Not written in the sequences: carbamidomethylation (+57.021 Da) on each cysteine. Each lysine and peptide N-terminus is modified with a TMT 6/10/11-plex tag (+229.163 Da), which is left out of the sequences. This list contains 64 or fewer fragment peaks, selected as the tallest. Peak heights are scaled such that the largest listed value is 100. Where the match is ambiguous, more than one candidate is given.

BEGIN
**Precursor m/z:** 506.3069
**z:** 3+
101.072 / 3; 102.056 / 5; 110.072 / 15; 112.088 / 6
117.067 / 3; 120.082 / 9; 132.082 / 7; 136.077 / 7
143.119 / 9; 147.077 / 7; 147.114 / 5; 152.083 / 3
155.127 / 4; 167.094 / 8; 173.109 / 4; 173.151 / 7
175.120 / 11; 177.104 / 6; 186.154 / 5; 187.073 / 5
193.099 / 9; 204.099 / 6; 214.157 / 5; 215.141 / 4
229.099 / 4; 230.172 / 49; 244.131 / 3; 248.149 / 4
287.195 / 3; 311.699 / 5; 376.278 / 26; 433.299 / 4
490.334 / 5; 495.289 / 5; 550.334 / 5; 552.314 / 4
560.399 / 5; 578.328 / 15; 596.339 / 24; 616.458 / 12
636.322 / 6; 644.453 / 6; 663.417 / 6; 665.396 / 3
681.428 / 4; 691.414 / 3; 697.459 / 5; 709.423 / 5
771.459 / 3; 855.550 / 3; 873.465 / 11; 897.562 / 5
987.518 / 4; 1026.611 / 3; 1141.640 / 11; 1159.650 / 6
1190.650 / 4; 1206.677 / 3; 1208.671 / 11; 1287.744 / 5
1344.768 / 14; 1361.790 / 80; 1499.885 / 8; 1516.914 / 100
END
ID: GKPNGNDK (65%)
Measured neutral mass: 1515.899 Da
Identified fragments: y1 = 376.28, y6 = 873.47, b1 = 287.20, b2 = 644.45, b4 = 855.55, b6 = 1026.61, b7 = 1141.64, a2 = 616.46, p = 1516.91, whole tag = 230.17

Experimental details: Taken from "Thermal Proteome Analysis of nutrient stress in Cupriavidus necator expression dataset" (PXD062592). This sample is of Cupriavidus necator H16 origin. Conditions of this sample: strain: H16; material: cells. For digestion, trypsin was used. Instrument | Q Exactive. The peak lists were processed by MaxQuant, which moves fragments of known charge to their 1+ m/z.